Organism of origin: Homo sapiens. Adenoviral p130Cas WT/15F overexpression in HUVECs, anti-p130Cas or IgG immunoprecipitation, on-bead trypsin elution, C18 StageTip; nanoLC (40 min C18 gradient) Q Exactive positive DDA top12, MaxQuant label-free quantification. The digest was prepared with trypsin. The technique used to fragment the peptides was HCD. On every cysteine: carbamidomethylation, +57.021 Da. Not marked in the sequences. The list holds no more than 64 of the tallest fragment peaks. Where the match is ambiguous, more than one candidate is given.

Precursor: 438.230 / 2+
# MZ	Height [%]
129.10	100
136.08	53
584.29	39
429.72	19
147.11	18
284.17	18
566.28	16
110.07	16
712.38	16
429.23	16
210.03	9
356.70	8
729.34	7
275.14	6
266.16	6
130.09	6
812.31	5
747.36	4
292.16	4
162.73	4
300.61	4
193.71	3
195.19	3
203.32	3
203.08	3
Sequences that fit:
1) KYHYHK (confident)
PTMs: none
Protein: Monocarboxylate transporter 5 (SLC16A4, O15374)
Organism: Homo sapiens
Precursor neutral mass: 874.445 Da
Residues the ladder does not order: none
What each peak is: 110.07: imm H | 129.10: y_1-H2O | 130.09: y_1-NH3 | 136.08: imm Y | 147.11: y_1 | 266.16: y_2-H2O | 275.14: b_2-NH3 | 284.17: y_2 | 292.16: b_2 | 429.23: b_3 | 429.72: precursor-NH3^2+ | 566.28: y_4-H2O | 584.29: y_4 | 729.34: b_5 | 747.36: y_5